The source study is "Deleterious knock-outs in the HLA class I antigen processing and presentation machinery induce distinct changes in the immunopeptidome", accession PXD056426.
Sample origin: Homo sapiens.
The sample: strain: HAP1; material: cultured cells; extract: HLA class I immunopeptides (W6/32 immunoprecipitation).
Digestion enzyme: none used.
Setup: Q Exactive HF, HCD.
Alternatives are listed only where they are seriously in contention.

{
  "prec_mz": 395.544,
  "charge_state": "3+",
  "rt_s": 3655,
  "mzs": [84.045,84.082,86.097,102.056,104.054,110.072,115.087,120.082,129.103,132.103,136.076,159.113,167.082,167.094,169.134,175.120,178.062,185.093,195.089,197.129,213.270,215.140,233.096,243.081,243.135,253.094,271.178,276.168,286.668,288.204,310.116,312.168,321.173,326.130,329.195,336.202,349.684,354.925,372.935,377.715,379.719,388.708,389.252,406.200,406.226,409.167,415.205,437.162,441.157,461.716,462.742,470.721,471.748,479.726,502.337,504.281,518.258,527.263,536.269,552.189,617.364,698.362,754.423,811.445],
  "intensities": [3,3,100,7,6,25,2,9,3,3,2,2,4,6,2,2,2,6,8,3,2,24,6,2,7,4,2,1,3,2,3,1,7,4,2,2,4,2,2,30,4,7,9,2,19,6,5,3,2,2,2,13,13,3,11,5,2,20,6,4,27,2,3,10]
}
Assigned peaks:
m/z 132.103: y1
m/z 288.204: y2
m/z 389.252: y3
m/z 502.337: y4
m/z 617.364: y5
m/z 754.423: y6
m/z 377.715: y6 2+
m/z 811.445: y7
m/z 406.226: y7 2+
m/z 471.748: y8 2+
m/z 536.269: y9 2+
m/z 243.135: b2
m/z 527.263: b9 2+
m/z 271.178: y2-NH3
m/z 462.742: y8-H2O 2+
m/z 518.258: b9-H2O 2+
m/z 215.140: a2
m/z 167.094: int(GH-CO)
m/z 195.089: int(GH)
m/z 253.094: int(HD)
m/z 310.116: int(GHD)
m/z 326.130: int(MGH)
m/z 441.157: int(MGHD)
m/z 84.045: Imm-E-H2O
m/z 86.097: Imm-L/I
m/z 102.056: Imm-E
m/z 104.054: Imm-M
m/z 110.072: Imm-H
Leading candidate: LEMGHDITRL [confident]
Formula: C50H85N15O16S; Calculated mass: 1183.6019 Da; Matched intensity: 74%; Bond coverage: 9 of 9; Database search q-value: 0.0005; Source protein: DNA-directed RNA polymerase II subunit RPB1 (POLR2A, P24928); Location: 658-667; Species: Homo sapiens; Neutral mass: 1183.610 Da